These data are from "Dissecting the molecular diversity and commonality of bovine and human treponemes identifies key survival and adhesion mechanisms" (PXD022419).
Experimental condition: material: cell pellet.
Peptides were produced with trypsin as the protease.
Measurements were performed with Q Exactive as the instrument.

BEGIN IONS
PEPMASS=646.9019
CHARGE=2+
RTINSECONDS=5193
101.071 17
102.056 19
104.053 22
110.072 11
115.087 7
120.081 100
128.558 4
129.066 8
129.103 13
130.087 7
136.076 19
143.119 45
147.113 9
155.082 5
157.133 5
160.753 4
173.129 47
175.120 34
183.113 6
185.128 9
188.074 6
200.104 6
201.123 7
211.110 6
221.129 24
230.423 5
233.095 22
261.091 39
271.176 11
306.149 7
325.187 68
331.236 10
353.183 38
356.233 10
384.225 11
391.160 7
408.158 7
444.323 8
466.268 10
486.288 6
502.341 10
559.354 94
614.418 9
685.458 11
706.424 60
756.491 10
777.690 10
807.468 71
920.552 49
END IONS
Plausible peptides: {"[Gln->pyro-Glu]-QAGILAAAGLIALK": "strong"}
Modified residues: cyclisation to pyroglutamate on the N-terminus | Molecular formula: C60H105N15O16 | Monoisotopic mass: 1291.7864 Da | Error: +2.2 ppm | Cleavages seen: 8 of 13 | Observed mass: 1291.789 Da | Order not fixed by the main ion series: Q1-I4, G9-L10, A12-L13
Explained peaks:
mz,ion
101.071,immonium Q
129.103,y1-18
130.087,y1-17
147.113,y1
155.082,a2
325.187,a4
331.236,y3
353.183,b4
444.323,y4
466.268,b5
614.418,y6
685.458,y7
756.491,y8